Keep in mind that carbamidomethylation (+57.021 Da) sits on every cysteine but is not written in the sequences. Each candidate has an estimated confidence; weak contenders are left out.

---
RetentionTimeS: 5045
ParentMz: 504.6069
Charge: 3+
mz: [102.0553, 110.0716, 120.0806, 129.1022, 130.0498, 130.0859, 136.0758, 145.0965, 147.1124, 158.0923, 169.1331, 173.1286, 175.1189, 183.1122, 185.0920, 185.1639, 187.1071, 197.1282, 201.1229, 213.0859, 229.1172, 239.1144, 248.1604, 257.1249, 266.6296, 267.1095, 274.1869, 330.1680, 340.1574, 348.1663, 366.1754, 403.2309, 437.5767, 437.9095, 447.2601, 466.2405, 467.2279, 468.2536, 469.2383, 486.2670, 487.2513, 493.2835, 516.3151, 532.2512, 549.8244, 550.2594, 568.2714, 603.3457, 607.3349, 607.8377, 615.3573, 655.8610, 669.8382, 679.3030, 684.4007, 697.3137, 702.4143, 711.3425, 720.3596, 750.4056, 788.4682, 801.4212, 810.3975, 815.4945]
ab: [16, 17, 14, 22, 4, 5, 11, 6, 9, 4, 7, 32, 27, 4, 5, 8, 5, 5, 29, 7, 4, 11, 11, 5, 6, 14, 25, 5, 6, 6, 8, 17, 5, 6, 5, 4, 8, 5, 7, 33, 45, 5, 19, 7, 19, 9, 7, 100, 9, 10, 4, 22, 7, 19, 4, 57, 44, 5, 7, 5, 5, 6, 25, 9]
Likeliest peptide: HEVTTEIVSLEVR (prob. 0.99)
Theoretical neutral mass: 1510.7991 Da
Intensity explained: 61%
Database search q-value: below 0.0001
Organism: Mus musculus
Measured neutral mass: 1510.799 Da
Residues the ladder does not order: H1-E2
Identified fragments:
175.1189  y1
274.1869  y2
403.2309  y3
516.3151  y4
603.3457  y5
702.4143  y6
815.4945  y7
267.1095  b2
366.1754  b3
467.2279  b4
568.2714  b5
697.3137  b6
810.3975  b7
158.0923  y1-NH3
684.4007  y6-H2O
348.1663  b3-H2O
550.2594  b5-H2O
679.3030  b6-H2O
340.1574  b6-H2O^2
239.1144  a2
173.1286  internal-VT-CO
183.1122  internal-VT-H2O
187.1071  internal-VS
201.1229  internal-VT
229.1172  internal-EV
330.1680  internal-EVT
102.0553  E immonium
110.0716  H immonium

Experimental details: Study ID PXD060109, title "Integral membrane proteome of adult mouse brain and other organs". Taxon: Mus musculus. Sample conditions: genotype: wild type; material: forebrain; extract: integral membrane fraction (carbonate-extracted); time: adult. Enzyme used for proteolysis: trypsin.